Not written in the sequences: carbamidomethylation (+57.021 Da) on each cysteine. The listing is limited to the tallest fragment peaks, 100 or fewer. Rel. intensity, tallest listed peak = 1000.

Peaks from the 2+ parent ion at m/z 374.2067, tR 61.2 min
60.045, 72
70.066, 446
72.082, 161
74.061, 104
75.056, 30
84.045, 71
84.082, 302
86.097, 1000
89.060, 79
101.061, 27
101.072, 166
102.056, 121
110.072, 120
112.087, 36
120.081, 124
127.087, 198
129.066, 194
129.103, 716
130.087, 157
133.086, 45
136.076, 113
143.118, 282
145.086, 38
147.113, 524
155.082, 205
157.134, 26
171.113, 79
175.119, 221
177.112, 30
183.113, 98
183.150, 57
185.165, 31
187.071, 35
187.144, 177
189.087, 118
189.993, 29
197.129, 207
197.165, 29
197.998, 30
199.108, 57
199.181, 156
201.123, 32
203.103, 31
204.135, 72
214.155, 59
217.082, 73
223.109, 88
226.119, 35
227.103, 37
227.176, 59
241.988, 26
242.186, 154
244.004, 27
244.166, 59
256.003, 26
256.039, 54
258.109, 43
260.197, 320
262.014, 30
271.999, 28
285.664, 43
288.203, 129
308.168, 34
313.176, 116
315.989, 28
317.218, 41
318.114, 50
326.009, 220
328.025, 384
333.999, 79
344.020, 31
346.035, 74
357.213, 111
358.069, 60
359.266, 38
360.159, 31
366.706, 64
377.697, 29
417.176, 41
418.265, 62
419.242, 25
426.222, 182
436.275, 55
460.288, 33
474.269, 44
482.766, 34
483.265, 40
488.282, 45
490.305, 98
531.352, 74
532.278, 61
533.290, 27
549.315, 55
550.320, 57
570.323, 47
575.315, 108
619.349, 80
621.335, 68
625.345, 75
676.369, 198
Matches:
1. AGEMVLK (0.99)
Formula: C32H58N8O10S | Error: -1.1 ppm | Share of listed intensity explained: 40% | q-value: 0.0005 | Source protein: Protein SCP160 (SCP160, P06105) | Species: Saccharomyces cerevisiae | Precursor neutral mass: 746.399 Da | Order not fixed by the main ion series: none
Fragment ions:
- imm(V), 72.082
- imm(E-H2O), 84.045
- imm(K-NH3), 84.082
- imm(L/I), 86.097
- a2, 101.072
- imm(E), 102.056
- b2, 129.066
- y1-H2O, 129.103
- y1-NH3, 130.087
- y1, 147.113
- y2-H2O, 242.186
- b3, 258.109
- y2, 260.197
- internal GEM, 318.114
- y3, 359.266
- internal EMV, 360.159
- y4, 490.305
- y5, 619.349
- y6, 676.369

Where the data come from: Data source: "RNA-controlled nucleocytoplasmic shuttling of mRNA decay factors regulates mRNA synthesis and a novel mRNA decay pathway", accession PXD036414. The specimen is from Saccharomyces cerevisiae. Sample conditions: treatment: anti-FLAG pull-down (bait Xrn1-FLAG); extract: SDS-PAGE in-gel tryptic digest. Proteolytic enzyme: trypsin. Tandem mass spectra were obtained on Q Exactive by means of HCD fragmentation.